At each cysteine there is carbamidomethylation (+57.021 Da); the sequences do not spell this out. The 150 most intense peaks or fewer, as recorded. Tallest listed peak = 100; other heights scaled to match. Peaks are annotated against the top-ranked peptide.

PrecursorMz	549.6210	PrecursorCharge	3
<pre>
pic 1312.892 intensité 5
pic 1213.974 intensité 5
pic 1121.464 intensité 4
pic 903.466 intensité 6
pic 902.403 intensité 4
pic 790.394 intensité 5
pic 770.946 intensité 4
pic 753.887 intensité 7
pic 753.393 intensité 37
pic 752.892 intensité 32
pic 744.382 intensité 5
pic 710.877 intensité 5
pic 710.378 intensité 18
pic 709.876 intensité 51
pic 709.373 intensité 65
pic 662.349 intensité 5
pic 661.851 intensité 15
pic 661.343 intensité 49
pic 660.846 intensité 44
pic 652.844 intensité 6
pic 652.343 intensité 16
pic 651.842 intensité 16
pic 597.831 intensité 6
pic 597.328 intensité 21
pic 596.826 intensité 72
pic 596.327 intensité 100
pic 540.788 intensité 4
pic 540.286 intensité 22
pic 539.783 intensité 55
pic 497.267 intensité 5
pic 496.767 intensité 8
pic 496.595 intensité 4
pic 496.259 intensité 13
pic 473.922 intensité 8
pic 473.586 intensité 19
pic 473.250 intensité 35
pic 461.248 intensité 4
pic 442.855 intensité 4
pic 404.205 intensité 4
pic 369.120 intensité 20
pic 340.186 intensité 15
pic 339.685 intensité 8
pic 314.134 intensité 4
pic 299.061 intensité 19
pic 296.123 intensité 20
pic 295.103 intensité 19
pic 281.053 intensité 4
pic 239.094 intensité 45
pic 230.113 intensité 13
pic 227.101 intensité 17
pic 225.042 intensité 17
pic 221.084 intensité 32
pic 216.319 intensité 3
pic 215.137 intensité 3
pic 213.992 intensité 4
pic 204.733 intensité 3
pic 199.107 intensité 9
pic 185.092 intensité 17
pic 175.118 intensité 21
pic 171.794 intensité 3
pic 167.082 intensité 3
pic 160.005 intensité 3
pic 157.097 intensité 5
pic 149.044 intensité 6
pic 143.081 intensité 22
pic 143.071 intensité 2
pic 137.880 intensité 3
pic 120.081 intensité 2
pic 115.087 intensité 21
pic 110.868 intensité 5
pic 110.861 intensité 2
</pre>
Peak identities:
ion	m/z
y10++	596.327
y10++ M+1	596.826
y12++	709.373
y9++	539.783
y12++ M+1	709.876
y5-NH3+	661.343
y11++	660.846
y13++ M+1	753.393
y12+++	473.250
y13++	752.892
y9++ M+1	540.286
b2+	143.081
a2+	115.087
y10++ M+2	597.328
y1+	175.118
int SPE-H2O	296.123
y12+++ M+1	473.586
y12++ M+2	710.378
int SP	185.092
int PE	227.101
y11-H2O++ M+1	652.343
y11-H2O++	651.842
int PEL	340.186
b3+	230.113
int PE-CO	199.107
y12+++ M+2	473.922
y5++	339.685
y7-NH3+	903.466
y10++ M+3	597.831
y11-H2O++ M+2	652.844
y13-NH3++	744.382
y5-NH3+ M+1	662.349
y12++ M+3	710.877
int SP-CO	157.097
y9++ M+2	540.788
y6++	404.205
int SPE	314.134
int SP-H2O	167.082
F immonium	120.081
Proposed peptide: AASPELSALEEAFRR (99%)
Modified residues: none
Formula: C71H115N21O24
Error: -0.7 ppm
Source protein: Tubulin polymerization-promoting protein (TPPP, O94811)
Position in protein: 43-57
Protein's organism: Homo sapiens
Residues the ladder does not order: S7-L9, E11-R14

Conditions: Taxon: Homo sapiens. Fragmentation technique: HCD.